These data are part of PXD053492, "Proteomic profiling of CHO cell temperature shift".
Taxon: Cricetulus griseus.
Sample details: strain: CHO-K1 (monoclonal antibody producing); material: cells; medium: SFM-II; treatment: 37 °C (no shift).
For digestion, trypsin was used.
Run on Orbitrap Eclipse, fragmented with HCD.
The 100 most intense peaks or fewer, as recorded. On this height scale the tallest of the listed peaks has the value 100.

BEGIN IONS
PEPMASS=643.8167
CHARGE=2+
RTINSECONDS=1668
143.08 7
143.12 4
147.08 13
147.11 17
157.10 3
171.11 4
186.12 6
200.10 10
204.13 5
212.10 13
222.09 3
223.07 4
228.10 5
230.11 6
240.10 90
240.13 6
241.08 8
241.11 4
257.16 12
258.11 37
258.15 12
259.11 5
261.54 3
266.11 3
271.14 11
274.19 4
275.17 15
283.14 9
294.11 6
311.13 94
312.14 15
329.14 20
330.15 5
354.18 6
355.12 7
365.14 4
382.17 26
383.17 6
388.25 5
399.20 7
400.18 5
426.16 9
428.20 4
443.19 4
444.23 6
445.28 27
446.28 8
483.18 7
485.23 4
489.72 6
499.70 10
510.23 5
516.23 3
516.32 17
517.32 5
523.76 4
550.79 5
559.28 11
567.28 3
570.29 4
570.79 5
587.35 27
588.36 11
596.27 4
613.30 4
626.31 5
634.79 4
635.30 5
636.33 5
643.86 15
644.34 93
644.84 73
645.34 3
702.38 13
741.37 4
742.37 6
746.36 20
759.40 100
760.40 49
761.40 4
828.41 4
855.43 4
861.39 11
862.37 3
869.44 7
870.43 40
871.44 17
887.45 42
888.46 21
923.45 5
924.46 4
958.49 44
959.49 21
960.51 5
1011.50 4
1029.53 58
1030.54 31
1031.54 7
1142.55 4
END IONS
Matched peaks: internal AA = 143.08, internal GL-CO = 143.12, y1 = 147.11, internal GL = 171.11, internal QA = 200.10, a2 = 230.11, b2-H2O = 240.10, b2-NH3 = 241.08, y2-H2O = 257.16, b2 = 258.11, y2-NH3 = 258.15, b2 13C = 259.11, internal QAA = 271.14, y2 = 275.17, b3-H2O = 311.13, b3-H2O 13C = 312.14, b3 = 329.14, b3 13C = 330.15, b4-H2O = 382.17, b4-H2O 13C = 383.17, y3 = 388.25, internal QAAQ = 399.20, b4 = 400.18, y9 2+ = 444.23, y4 = 445.28, y4 13C = 446.28, b5-H2O = 510.23, y5 = 516.32, y5 13C = 517.32, y12-H2O 2+ = 570.29, y12-NH3 2+ = 570.79, y6 = 587.35, y6 13C = 588.36, prec-NH3 2+ = 635.30, y7 = 702.38, y8-NH3 = 742.37, y8 = 759.40, y8 13C = 760.40, y8 13C2 = 761.40, y9-H2O = 869.44, y9-NH3 = 870.43, y9-NH3 13C = 871.44, y9 = 887.45, y9 13C = 888.46, y10 = 958.49, y10 13C = 959.49, y11 = 1029.53, y11 13C = 1030.54, y11 13C2 = 1031.54
Best candidate: EQAAQGDAAGLQK
P(correct): 0.99
Chemical formula: C52H87N17O21
Precursor error: -5.7 ppm
Backbone bonds with an ion: 11 of 12
Precursor neutral mass: 1285.619 Da
Order not fixed by the main ion series: E1-Q2